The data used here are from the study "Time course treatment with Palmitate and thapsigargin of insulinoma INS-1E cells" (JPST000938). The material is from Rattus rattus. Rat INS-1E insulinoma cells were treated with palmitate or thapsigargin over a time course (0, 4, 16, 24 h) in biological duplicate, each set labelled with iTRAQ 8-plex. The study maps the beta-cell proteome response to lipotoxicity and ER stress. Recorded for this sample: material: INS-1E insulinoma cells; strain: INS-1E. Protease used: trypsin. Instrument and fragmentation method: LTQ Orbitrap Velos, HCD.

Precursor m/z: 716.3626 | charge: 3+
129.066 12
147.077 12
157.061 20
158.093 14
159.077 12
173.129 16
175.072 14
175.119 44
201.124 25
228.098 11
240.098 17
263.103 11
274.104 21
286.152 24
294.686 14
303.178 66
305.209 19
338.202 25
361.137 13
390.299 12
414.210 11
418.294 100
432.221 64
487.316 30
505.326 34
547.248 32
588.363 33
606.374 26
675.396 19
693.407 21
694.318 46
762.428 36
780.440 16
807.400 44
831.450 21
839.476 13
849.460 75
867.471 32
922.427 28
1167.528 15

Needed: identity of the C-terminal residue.
R = arginine.

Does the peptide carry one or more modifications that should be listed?
Yes; an iTRAQ 8-plex tag on the N-terminus.

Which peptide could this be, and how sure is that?
(itraq8)-LSTSSSISSADLFDEQR
Probability: 99%

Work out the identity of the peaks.
* 147.077 = int(SS-CO)
* 157.061 = int(SS-H2O)
* 158.093 = y1-NH3
* 159.077 = int(SA)
* 173.129 = int(SI-CO)
* 175.072 = int(SS)
* 175.119 = y1
* 201.124 = int(SI)
* 263.103 = int(FD)
* 274.104 = int(SAD)
* 286.152 = y2-NH3
* 303.178 = y2
* 305.209 = tag ion
* 361.137 = int(SSAD)
* 390.299 = a1
* 414.210 = y3-H2O
* 418.294 = b1
* 432.221 = y3
* 487.316 = b2-H2O
* 505.326 = b2
* 547.248 = y4
* 588.363 = b3-H2O
* 606.374 = b3
* 675.396 = b4-H2O
* 693.407 = b4
* 694.318 = y5
* 762.428 = b5-H2O
* 780.440 = b5
* 807.400 = y6
* 839.476 = a6
* 849.460 = b6-H2O
* 867.471 = b6
* 922.427 = y7
* 1167.528 = y10